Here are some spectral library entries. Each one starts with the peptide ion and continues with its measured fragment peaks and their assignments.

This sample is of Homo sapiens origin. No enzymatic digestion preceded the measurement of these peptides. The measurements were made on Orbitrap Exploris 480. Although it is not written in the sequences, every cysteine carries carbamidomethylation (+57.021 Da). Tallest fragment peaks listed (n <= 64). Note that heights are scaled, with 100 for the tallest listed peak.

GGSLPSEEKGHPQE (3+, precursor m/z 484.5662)
102.0554=4 [immonium E]
110.0715=8 [immonium H]
115.0505=9 [b2+]
126.0910=3
129.1025=20
136.0760=4
148.0609=2 [y1+]
155.1178=6
157.0613=2
173.1286=12 [SL-CO internal]
174.0889=3 [a3+]
183.1132=2 [SL-H2O internal]
184.0728=2 [b3-H2O+]
185.0920=2 [PS internal]
199.1810=9
201.1238=3 [SL internal]
202.0830=10 [b3+]
226.1189=7 [PQ internal]
227.1759=4
240.1334=3
269.1617=14
287.1725=5
297.1584=5 [b4-H2O+]
314.1356=2 [PSE internal]
335.2124=5
356.1478=3 [y3-NH3+]
372.1536=5
373.1722=25 [y3+]
379.8446=6
409.2423=3
428.2158=9
429.1729=3
430.8567=3
440.2208=2
443.2178=16 [b9++]
446.5973=2
459.5558=3
466.2415=2
478.5582=8 [prec-H2O+++]
478.9041=4
495.7379=10
499.7739=3
504.7378=2
520.7370=8 [y9++]
556.3124=4
560.2581=5 [y10-H2O++]
560.7593=6 [y10-H2O++ isotope]
561.2528=3
567.2545=3 [y5+]
569.2629=100 [y10++]
595.3403=3
612.8583=14
625.8049=8 [y11++]
668.3022=2
669.4137=2
695.3583=2
737.3623=6
738.3561=2
765.3506=15
824.3943=3 [y7+]
953.4323=4 [y8+]
1040.4598=6 [y9+]
1041.4791=3
1137.5244=3 [y10+]
Probability correct: 99%